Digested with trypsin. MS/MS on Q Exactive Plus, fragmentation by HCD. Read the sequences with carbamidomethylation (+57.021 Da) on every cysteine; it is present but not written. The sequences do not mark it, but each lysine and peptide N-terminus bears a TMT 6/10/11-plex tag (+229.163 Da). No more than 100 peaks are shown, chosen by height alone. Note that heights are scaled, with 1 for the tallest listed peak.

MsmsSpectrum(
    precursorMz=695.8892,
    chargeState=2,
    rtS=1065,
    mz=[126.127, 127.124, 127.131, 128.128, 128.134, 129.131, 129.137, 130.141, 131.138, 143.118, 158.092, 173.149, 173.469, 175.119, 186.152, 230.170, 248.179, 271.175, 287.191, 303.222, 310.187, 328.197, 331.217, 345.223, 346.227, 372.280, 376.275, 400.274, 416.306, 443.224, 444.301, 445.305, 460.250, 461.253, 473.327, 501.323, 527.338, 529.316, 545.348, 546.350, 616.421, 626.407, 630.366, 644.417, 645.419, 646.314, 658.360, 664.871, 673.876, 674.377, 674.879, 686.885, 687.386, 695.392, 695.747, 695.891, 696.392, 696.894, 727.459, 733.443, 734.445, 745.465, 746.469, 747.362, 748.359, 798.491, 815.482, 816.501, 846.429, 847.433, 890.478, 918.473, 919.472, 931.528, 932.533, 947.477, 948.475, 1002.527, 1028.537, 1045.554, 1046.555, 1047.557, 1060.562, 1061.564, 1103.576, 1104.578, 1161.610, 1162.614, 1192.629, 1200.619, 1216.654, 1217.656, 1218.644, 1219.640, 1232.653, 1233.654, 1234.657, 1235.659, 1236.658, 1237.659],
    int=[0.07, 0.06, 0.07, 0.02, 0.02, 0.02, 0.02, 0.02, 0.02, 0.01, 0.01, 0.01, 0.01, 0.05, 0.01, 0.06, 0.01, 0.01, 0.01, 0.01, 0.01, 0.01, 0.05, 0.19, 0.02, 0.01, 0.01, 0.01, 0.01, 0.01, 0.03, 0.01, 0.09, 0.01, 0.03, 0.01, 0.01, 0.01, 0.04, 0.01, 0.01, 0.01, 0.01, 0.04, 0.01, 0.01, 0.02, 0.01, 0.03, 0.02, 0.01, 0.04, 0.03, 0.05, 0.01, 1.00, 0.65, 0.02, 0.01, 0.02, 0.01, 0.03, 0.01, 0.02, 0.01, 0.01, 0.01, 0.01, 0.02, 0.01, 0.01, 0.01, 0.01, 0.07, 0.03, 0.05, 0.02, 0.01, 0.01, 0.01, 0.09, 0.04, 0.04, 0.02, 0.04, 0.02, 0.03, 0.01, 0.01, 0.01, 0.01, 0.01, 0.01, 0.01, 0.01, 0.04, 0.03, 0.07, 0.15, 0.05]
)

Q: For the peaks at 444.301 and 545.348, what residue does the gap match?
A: Subtraction gives 101.047, which matches the residue mass of threonine (T) (101.048).

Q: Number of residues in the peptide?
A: Its length is 11 residues.

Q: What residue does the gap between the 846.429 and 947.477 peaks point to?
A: The spacing comes out at 101.048. That corresponds to threonine (T), residue mass 101.048.

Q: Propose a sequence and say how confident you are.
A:
- TITVTADDGIR [99%]

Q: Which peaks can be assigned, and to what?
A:
175.119  y1+
345.223  y3+
460.250  y4+
646.314  y6+
747.362  y7+
846.429  y8+
947.477  y9+
1060.562  y10+
331.217  b1+
444.301  b2+
545.348  b3+
644.417  b4+
745.465  b5+
816.501  b6+
931.528  b7+
1046.555  b8+
1103.576  b9+
1216.654  b10+
158.092  y1-NH3+
271.175  y2-NH3+
328.197  y3-NH3+
443.224  y4-NH3+
527.338  b3-H2O+
626.407  b4-H2O+
727.459  b5-H2O+
798.491  b6-H2O+
1028.537  b8-H2O+
303.222  a1+
416.306  a2+
616.421  a4+
686.885  parent-H2O++
695.891  parent++
230.170  cleaved tag
126.127  tag reporter
127.124  tag reporter
127.131  tag reporter
128.128  tag reporter
128.134  tag reporter
129.131  tag reporter
129.137  tag reporter
130.141  tag reporter
131.138  tag reporter
346.227  y3+ isotope
445.305  b2+ isotope
461.253  y4+ isotope
546.350  b3+ isotope
645.419  b4+ isotope
687.386  parent-H2O++ isotope
696.392  parent++ isotope
696.894  parent++ 2nd isotope
746.469  b5+ isotope
748.359  y7+ isotope
847.433  y8+ isotope
932.533  b7+ isotope
948.475  y9+ isotope
1047.557  b8+ isotope
1061.564  y10+ isotope
1104.578  b9+ isotope
1217.656  b10+ isotope